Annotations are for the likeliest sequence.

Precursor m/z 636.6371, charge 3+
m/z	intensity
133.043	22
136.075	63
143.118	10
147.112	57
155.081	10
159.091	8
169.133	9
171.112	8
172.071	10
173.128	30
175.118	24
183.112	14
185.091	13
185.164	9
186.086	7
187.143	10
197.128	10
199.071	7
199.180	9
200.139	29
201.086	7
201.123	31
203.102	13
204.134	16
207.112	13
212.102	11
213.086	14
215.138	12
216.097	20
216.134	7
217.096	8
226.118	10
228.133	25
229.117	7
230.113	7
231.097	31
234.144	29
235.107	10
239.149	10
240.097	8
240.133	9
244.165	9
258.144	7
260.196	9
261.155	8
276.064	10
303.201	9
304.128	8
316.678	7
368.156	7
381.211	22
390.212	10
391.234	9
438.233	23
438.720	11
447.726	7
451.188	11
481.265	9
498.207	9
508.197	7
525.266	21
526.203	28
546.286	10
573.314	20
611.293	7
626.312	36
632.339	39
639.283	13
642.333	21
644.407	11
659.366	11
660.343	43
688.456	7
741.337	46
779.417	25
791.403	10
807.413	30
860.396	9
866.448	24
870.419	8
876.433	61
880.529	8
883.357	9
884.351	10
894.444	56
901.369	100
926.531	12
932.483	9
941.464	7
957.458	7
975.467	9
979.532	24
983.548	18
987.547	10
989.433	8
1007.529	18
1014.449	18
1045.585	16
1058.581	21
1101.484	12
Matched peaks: 147.112 = y1 +K, 234.144 = y2 +S, 381.211 = y3 +F, 438.233 = y4 +G, 525.266 = y5 +S, 626.312 = y6 +T, 741.337 = y7 +D, 901.369 = y8 +C[+57.0215], 451.188 = y8(2+), 1014.449 = y9 +I, 1101.484 = y10 +S, 573.314 = b5, 660.343 = b6 +S, 807.413 = b7 +F, 894.444 = b8 +S, 447.726 = b8(2+), 1007.529 = b9 +I, 216.134 = y2-H2O, 883.357 = y8-H2O, 239.149 = b2-NH3, 642.333 = b6-H2O, 876.433 = b8-H2O, 438.720 = b8-H2O(2+), 779.417 = a7, 866.448 = a8, 979.532 = a9, 155.081 = internal-GP, 173.128 = internal-SI-CO, 183.112 = internal-SI-H2O, 201.123 = internal-SI, 207.112 = internal-SF-CO, 217.096 = internal-SF-H2O, 235.107 = internal-SF, 276.064 = internal-C[+57.0215]D, 133.043 = immonium C(cam), 136.075 = immonium Y
Interpretation: VRGPYSFSIC[+57.0215]DTSGFSK
Confidence: very high
Modified residues: carbamidomethylation on C10
Elemental formula: C84H126N22O27S
Calculated monoisotopic mass: 1906.8883 Da
Error: +0.6 ppm
Backbone bonds with an ion: 12 of 16
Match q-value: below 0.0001
From protein: E1 ubiquitin-activating enzyme (uba7, A0A671XK77)
Protein's organism: Sparus aurata
Precursor neutral mass: 1906.889 Da
Order taken from the database: V1-Y5

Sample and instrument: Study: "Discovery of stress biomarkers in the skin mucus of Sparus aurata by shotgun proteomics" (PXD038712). The origin of the sample is Sparus aurata. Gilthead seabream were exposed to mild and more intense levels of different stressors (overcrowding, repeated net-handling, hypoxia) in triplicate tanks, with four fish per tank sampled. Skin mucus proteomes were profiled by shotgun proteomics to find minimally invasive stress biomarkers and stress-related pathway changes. Sample conditions: material: skin mucus; treatment: hypoxia. The digestion used trypsin. Spectra from Q Exactive.